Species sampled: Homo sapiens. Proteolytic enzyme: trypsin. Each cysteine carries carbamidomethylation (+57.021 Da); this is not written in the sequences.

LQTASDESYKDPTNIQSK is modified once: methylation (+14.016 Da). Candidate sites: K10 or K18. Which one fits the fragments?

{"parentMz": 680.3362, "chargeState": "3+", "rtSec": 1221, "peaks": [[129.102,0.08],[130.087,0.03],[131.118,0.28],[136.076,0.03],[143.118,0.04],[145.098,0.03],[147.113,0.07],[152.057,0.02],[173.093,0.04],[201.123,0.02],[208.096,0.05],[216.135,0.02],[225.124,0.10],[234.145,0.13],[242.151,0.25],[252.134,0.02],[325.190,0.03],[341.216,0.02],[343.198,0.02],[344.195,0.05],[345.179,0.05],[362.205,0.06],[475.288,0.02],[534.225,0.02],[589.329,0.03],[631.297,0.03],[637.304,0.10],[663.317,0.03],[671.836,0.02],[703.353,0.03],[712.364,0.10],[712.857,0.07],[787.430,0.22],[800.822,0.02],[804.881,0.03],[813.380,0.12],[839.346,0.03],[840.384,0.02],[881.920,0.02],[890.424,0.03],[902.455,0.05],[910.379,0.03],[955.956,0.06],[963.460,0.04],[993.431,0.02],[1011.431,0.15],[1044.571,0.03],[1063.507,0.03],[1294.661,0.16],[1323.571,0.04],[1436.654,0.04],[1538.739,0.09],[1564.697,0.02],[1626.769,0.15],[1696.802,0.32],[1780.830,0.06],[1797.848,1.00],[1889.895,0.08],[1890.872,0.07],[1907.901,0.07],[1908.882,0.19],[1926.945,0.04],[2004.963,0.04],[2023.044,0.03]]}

The modification is on K10: LQTASDESYK[Methyl]DPTNIQSK. y1 at 147.113, y2 at 234.145 and y7 at 787.430 can be explained by K10 but not by K18.

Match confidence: fairly high
Assigned peaks: 129.102 y1-18; 130.087 y1-17; 136.076 immonium Y; 147.113 y1; 173.093 y3-17^2; 216.135 y2-18; 225.124 b2-17; 234.145 y2; 242.151 b2; 325.190 b3-18; 343.198 b3; 344.195 y3-18; 345.179 y3-17; 362.205 y3; 475.288 y4; 589.329 y5; 703.353 y12-18^2; 712.364 y12^2; 787.430 y7; 804.881 y14-17^2; 813.380 y14^2; 840.384 y15-17^2; 890.424 y16-18^2; 902.455 y8; 963.460 y17^2; 1044.571 y9; 1294.661 y11; 1538.739 y13; 1564.697 b14; 1696.802 y15; 1780.830 y16-17; 1797.848 y16; 1907.901 y17-18; 1908.882 y17-17